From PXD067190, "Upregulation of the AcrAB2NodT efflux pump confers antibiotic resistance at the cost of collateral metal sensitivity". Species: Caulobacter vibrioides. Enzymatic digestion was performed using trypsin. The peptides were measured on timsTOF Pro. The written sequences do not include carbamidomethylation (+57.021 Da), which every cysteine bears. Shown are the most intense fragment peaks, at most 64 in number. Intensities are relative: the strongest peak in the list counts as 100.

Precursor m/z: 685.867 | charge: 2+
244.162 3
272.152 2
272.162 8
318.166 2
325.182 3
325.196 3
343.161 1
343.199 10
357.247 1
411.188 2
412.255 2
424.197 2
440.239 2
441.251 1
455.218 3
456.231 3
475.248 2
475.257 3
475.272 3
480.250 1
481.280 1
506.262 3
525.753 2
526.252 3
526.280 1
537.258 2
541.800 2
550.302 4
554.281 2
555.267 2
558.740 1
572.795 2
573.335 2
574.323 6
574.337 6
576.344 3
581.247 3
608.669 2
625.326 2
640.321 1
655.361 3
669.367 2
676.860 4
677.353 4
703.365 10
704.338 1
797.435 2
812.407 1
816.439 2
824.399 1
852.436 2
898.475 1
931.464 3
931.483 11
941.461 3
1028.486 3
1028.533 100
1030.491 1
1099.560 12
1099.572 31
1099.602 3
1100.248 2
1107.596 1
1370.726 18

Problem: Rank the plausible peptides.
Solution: TGIAPDLEVAQTR [high]

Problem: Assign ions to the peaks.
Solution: 244.162 = a3, 272.162 = b3, 325.182 = b4-H2O, 343.199 = b4, 475.257 = y4, 506.262 = y9-NH3++, 537.258 = b6-H2O, 554.281 = internal PDLEV, 555.267 = b6, 574.337 = y5, 676.860 = prec-H2O++, 677.353 = prec-NH3++, 703.365 = y6, 931.483 = y8, 1028.533 = y9, 1099.572 = y10, 1370.726 = prec

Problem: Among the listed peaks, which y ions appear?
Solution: y4, y5, y6, y8, y9 and y10.

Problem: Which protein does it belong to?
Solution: Peptidase S41 (B7Z12_00600, A0A258DFF9), residues 354 to 366 (not unique: other genes encoding it, 1).

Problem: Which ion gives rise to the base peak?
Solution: The peak at m/z 1028.533 comes from y9, that is, the last 9 residues (PDLEVAQTR), charge 1+.

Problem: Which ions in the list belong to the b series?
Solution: b3, b4 and b6.